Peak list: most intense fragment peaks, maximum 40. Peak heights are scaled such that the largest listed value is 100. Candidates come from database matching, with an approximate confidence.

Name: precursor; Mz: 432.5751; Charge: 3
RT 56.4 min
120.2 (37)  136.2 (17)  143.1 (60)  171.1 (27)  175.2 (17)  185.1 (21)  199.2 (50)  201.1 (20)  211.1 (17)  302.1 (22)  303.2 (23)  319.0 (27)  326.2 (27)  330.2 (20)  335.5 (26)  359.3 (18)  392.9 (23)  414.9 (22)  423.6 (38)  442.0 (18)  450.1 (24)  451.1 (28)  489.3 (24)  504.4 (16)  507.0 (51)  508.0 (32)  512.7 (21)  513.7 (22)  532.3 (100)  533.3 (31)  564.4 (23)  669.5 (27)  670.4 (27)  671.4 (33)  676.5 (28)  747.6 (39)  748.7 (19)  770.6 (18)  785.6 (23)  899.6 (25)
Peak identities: 120.2 -> immonium F, 143.1 -> a2, 171.1 -> b2, 175.2 -> y1, 199.2 -> b4^2, 335.5 -> y5^2, 392.9 -> y6^2, 450.1 -> y7^2, 507.0 -> y8^2, 532.3 -> y4, 533.3 -> y4 M+1, 669.5 -> y5, 899.6 -> y7
Proposed peptides: {"VALIDDHPIFR": "99%"}
Calculated monoisotopic mass: 1294.7034 Da
Precursor mass error: +0.1 ppm
Explained intensity: 44%
Bond coverage: 7 of 10
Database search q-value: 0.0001
Observed mass: 1294.703 Da

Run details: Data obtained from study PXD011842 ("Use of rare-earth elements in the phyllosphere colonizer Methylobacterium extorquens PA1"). The sample originates from Methylorubrum extorquens PA1. Experimental condition: strain: PA1; material: bacterial cells; setting: in planta (Arabidopsis thaliana phyllosphere). Proteins were proteolysed with trypsin. The peptide ions were fragmented by HCD; the mass spectrometer was Orbitrap Fusion. The fragment scans are low resolution (about ±0.5 m/z).